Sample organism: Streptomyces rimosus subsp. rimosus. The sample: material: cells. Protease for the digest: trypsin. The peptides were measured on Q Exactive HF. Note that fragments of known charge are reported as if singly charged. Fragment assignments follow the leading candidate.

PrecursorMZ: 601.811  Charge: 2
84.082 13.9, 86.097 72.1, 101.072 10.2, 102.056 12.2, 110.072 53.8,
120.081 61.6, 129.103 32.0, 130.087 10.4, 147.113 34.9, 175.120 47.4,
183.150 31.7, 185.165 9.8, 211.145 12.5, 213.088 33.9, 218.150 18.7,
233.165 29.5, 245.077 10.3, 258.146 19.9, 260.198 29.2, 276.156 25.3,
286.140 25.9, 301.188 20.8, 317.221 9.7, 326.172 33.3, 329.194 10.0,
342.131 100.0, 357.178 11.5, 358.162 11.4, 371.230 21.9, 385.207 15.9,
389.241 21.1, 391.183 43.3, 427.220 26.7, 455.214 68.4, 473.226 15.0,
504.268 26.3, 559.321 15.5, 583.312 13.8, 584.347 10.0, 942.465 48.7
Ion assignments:
175.120 → y(1) +R
559.321 → y(5)
942.465 → y(10)
233.165 → a(2)
286.140 → internal-GDL
385.207 → internal-GDLV
86.097 → imm(L/I)
120.081 → imm(F)
Hits:
#1 FLGGGPDGDLVR | highly likely, 90%
Formula: C53H83N15O17 | Bond coverage: 3 of 11 | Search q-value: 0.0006 | Organism: Streptomyces rimosus | Order not fixed by the main ion series: F1-L2, G3-D7, G8-V11